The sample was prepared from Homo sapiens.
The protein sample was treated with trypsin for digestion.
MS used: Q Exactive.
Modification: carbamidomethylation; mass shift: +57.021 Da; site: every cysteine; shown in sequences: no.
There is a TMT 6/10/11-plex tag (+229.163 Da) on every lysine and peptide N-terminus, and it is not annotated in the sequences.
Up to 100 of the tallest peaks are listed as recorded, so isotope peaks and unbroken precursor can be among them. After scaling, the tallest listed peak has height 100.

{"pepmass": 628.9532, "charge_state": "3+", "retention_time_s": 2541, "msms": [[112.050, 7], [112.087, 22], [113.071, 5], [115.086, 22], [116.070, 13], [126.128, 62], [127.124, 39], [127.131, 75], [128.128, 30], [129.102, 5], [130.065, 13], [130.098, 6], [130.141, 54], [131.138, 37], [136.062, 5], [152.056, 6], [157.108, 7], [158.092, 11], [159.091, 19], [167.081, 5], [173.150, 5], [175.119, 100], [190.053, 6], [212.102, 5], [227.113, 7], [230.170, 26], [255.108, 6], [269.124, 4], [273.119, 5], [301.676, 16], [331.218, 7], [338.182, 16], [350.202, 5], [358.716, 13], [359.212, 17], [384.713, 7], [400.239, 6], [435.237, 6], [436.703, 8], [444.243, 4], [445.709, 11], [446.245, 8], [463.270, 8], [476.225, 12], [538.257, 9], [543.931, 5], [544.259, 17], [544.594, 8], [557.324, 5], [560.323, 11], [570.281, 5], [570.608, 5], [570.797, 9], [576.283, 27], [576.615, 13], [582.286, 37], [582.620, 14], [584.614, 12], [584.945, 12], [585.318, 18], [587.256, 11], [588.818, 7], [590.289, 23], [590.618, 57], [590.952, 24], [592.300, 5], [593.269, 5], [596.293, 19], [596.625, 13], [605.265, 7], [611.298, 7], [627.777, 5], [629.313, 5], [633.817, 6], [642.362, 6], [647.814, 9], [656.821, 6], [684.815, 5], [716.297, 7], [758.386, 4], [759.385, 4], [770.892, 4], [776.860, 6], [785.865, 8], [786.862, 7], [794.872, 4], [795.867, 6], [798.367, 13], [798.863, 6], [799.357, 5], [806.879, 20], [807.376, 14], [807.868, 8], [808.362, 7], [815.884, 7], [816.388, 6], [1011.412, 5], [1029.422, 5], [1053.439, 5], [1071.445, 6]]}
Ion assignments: 175.119 (y(1) +R), 476.225 (y(3) +WD), 605.265 (y(4) +E), 445.709 (y(6)^2 +ER), 359.212 (b(1) +E), 446.245 (b(2) +S), 301.676 (b(3)^2 +R), 350.202 (b(4)^2 +P), 157.108 (y(1)-H2O), 158.092 (y(1)-NH3), 273.119 (y(2)-NH3), 587.256 (y(4)-H2O), 436.703 (y(6)-H2O^2), 593.269 (y(9)-H3PO4^2), 585.318 (b(3)-NH3), 384.713 (b(5)-H3PO4^2), 806.879 (b(11)-H3PO4^2), 331.218 (a(1)), 596.293 (prec-H3PO4^3), 112.087 (imm(R-NH3)), 159.091 (imm(W)), 230.170 (intact tag), 126.128 (tag reporter), 127.124 (tag reporter), 127.131 (tag reporter), 128.128 (tag reporter), 130.141 (tag reporter), 131.138 (tag reporter), 596.625 (prec-H3PO4^3 iso1), 807.376 (b(11)-H3PO4^2 iso1)
Putative IDs:
* ESRPS[+79.9663]EEREWDR - 99%
Molecular formula: C72[13C]4H119N23[15N]O30P
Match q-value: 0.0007
Protein match: Eukaryotic translation initiation factor 3 subunit A (EIF3A, Q14152)
Organism: Homo sapiens
Observed mass: 1883.838 Da
Order not fixed by the main ion series: S5-E6, E7-R8, W10-D11